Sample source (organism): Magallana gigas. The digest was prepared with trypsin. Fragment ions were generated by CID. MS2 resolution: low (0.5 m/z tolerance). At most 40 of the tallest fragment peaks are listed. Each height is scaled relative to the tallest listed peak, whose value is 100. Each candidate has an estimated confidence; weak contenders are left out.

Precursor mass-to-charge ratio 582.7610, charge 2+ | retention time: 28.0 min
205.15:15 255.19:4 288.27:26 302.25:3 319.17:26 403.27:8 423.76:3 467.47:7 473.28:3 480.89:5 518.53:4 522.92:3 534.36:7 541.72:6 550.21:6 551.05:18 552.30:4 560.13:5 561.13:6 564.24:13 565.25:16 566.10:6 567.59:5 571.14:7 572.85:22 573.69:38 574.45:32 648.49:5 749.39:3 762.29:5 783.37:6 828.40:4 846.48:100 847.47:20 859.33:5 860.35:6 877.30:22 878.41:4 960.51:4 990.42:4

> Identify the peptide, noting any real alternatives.
  M[Oxidation]GNPTNMDIR | 0.99

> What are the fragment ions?
y7 846.48; precursor-H2O^2 573.69; y2 288.27; b3 319.17; b8 877.30; y7+i 847.47; b2 205.15; y3 403.27; y4 534.36; b8-NH3 860.35; y5 648.49; y8^2 480.89; b7 762.29; b8-H2O 859.33; y8 960.51; b8+i 878.41; b9 990.42; y7-H2O 828.40; y6 749.39; y7^2 423.76; b3-NH3 302.25